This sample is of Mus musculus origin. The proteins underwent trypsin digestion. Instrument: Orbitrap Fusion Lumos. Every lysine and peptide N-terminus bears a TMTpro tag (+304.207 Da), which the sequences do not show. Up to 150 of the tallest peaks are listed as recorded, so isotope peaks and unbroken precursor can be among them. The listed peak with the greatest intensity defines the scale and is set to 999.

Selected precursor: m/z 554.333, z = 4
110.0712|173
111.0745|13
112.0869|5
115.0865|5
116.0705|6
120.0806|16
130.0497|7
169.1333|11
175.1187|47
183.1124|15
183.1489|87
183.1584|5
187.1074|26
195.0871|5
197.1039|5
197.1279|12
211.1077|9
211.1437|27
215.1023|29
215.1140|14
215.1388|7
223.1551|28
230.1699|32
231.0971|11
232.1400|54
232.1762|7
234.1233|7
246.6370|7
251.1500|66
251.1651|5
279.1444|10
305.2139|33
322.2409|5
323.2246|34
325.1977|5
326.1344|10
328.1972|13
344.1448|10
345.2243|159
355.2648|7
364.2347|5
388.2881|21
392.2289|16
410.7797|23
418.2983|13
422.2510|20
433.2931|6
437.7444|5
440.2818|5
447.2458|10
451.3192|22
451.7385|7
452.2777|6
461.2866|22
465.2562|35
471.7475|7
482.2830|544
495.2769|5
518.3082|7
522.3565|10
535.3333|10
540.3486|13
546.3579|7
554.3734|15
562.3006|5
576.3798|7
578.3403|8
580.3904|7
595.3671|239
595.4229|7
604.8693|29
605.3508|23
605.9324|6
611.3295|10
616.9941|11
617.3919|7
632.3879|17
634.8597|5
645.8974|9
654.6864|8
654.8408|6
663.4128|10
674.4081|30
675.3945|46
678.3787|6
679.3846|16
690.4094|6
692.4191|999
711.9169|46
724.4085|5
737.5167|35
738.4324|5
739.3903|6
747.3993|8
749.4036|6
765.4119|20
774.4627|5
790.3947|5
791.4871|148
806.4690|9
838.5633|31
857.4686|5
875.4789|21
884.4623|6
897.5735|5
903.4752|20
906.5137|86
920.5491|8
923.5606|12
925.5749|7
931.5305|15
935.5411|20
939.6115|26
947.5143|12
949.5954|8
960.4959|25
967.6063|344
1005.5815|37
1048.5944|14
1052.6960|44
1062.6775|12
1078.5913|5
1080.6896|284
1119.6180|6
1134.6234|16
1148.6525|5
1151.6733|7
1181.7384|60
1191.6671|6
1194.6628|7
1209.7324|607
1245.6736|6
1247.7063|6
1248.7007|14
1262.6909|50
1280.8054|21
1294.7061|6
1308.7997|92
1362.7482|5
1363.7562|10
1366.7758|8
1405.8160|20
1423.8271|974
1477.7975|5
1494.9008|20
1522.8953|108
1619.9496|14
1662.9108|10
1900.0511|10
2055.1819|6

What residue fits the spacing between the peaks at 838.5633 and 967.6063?
The spacing comes out at 129.0430. That corresponds to glutamate (E), residue mass 129.0426.

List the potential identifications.
KTELEVDVPLHLGR (prob. 99%)

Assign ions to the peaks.
110.0712 = imm H, 111.0745 = imm H iso1, 112.0869 = imm R-NH3, 169.1333 = int(VP-CO), 175.1187 = y1, 183.1489 = int(PL-CO), 187.1074 = int(VD-CO), 197.1279 = int(VP), 211.1437 = int(PL), 215.1023 = int(VD), 215.1140 = y2-NH3, 223.1551 = int(LH-CO), 231.0971 = int(TE), 232.1400 = y2, 251.1500 = int(LH), 305.2139 = whole tag, 326.1344 = int(EVD-H2O), 328.1972 = y3-NH3, 344.1448 = int(EVD), 345.2243 = y3, 364.2347 = int(LHL), 410.7797 = b2-H2O^2, 461.2866 = int(PLHL), 465.2562 = y4-NH3, 482.2830 = y4, 518.3082 = int(PLHLG), 578.3403 = y5-NH3, 595.3671 = y5, 645.8974 = b6-H2O^2, 675.3945 = y6-NH3, 692.4191 = y6, 737.5167 = b1, 774.4627 = y7-NH3, 791.4871 = y7, 838.5633 = b2, 906.5137 = y8, 935.5411 = b11^2, 939.6115 = a3, 949.5954 = b3-H2O, 967.6063 = b3, 1005.5815 = y9, 1052.6960 = a4, 1062.6775 = b4-H2O, 1080.6896 = b4, 1134.6234 = y10, 1181.7384 = a5, 1209.7324 = b5, 1247.7063 = y11, 1280.8054 = a6, 1308.7997 = b6, 1405.8160 = b7-H2O, 1423.8271 = b7, 1477.7975 = y13, 1494.9008 = a8, 1522.8953 = b8, 1619.9496 = b9